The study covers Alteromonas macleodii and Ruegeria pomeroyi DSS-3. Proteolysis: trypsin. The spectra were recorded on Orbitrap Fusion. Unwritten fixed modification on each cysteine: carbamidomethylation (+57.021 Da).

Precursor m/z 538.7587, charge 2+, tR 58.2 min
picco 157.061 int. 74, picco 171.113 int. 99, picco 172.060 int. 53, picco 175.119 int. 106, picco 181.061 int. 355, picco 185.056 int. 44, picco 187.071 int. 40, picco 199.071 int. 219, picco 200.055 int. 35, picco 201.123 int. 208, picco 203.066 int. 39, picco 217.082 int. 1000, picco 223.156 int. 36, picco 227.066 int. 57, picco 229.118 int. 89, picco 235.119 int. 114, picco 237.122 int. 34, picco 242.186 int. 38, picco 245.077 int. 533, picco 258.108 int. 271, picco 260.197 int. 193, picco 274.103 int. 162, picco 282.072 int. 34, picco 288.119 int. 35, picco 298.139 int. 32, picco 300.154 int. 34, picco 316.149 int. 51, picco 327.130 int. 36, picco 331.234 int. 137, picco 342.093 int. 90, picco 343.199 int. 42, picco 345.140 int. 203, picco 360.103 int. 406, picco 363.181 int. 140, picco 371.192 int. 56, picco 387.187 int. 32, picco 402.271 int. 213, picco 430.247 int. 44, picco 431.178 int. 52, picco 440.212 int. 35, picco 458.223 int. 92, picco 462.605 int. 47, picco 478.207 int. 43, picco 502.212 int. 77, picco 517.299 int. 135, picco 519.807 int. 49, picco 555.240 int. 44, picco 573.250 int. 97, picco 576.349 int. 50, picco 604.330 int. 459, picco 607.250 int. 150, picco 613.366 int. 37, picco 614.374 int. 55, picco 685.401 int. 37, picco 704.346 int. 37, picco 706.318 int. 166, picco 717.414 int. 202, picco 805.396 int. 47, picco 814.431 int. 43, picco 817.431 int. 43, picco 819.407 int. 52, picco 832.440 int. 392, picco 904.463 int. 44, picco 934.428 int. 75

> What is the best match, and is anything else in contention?
1) DEDLSDAALK (prob. 99%)

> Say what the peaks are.
185.056 (internal SD-H2O) | 187.071 (internal DA) | 201.123 (internal LS) | 203.066 (internal SD) | 217.082 (a2) | 227.066 (b2-H2O) | 229.118 (internal DL) | 242.186 (y2-H2O) | 245.077 (b2) | 260.197 (y2) | 274.103 (internal SDA) | 298.139 (internal DLS-H2O) | 316.149 (internal DLS) | 331.234 (y3) | 342.093 (b3-H2O) | 345.140 (internal SDAA) | 360.103 (b3) | 387.187 (internal LSDA) | 402.271 (y4) | 431.178 (internal DLSD) | 517.299 (y5) | 604.330 (y6) | 717.414 (y7) | 814.431 (y8-H2O) | 832.440 (y8)
Apparently also in the isolation window: AADLVEDGMR [z=2] - 175.119 (y1) | 258.108 (b3) | 363.181 (y3) | 371.192 (b4) | 478.207 (y4) | 607.250 (y5) | 706.318 (y6) | 819.407 (y7) | 934.428 (y8)